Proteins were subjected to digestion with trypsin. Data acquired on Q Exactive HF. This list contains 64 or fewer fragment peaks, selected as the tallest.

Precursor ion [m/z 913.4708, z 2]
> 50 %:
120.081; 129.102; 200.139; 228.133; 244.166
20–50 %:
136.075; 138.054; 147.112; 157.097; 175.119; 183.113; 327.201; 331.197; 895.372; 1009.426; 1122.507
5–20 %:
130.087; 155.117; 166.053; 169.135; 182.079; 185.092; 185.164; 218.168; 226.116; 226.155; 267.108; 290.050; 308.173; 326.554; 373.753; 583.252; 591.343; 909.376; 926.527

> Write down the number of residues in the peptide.
A total of 16 residues.

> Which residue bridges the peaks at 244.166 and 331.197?
Observed 87.031, residue mass 87.032, matched to serine (S).

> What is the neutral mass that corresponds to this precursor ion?
Neutral mass: 1824.927 Da; formula: (m/z − 1.00728) × 2.

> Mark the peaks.
120.081 is Imm-F | 129.102 is y1-H2O | 130.087 is y1-NH3 | 147.112 is y1 | 157.097 is internal-SP-CO | 185.092 is internal-SP | 200.139 is a2 | 226.155 is y2-H2O | 228.133 is b2 | 244.166 is y2 | 267.108 is internal-HE | 308.173 is internal-VAH | 327.201 is b3 | 331.197 is y3 | 591.343 is y5 | 1009.426 is b9 | 1122.507 is b10

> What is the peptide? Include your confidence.
NIVAHEDDDLLFLSPK
Reliability: high, 99%